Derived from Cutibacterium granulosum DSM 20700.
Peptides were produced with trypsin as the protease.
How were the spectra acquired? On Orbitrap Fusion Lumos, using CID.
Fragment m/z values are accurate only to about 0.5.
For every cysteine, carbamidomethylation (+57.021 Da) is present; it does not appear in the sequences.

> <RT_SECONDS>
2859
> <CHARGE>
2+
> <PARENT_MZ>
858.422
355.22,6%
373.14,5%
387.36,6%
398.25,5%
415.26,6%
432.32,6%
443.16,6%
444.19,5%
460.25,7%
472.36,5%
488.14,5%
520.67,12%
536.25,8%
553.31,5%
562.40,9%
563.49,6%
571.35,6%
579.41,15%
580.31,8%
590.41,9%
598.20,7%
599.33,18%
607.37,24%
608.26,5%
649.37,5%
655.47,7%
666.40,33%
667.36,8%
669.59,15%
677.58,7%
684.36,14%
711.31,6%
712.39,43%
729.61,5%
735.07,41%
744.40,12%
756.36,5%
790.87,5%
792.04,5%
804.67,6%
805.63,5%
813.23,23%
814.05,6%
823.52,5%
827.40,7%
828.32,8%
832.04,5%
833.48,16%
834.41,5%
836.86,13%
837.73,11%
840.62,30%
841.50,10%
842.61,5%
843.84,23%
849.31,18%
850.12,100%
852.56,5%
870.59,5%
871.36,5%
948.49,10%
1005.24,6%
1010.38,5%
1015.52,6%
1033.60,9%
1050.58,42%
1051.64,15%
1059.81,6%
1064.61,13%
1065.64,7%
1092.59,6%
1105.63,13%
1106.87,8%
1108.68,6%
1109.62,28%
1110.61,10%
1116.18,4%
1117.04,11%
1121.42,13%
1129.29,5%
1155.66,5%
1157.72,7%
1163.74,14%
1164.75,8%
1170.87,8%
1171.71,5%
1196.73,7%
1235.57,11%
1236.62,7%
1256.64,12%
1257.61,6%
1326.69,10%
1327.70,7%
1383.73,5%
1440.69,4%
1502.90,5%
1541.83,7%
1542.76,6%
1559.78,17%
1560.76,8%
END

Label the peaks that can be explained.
{"553.31": "y5", "666.40": "y6 +I", "398.25": "y7²⁺ +E", "852.56": "y8 +G", "1109.62": "y10 +PC", "1256.64": "y11 +F", "1502.90": "y13 +FV", "1559.78": "y14 +G", "460.25": "b4", "607.37": "b5 +F", "1050.58": "b9", "1163.74": "b10 +I", "1326.69": "b11 +Y", "1383.73": "b12 +G", "1440.69": "b13 +G", "536.25": "y5-NH3", "649.37": "y6-NH3", "1092.59": "y10-NH3", "669.59": "y12-H2O²⁺", "590.41": "b5-NH3", "1033.60": "b9-NH3", "432.32": "a4", "579.41": "a5", "849.31": "precursor-H2O²⁺", "608.26": "b5 isotope", "667.36": "y6 isotope", "1051.64": "b9 isotope", "1110.61": "y10 isotope", "1164.75": "b10 isotope", "1257.61": "y11 isotope", "1327.70": "b11 isotope", "1560.76": "y14 isotope"}

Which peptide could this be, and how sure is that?
RGFVFPCGEIYGGTR 0.99

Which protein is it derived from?
Glycine--tRNA ligase (glyQS, U1GP05), residues 17 to 31.

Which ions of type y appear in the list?
y5, y6, y7, y8, y10, y11, y13 and y14.

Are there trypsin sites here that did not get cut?
After R1; 1 in total.

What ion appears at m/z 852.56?
The peak at m/z 852.56 is y8: the last 8 residues (GEIYGGTR), charge 1+.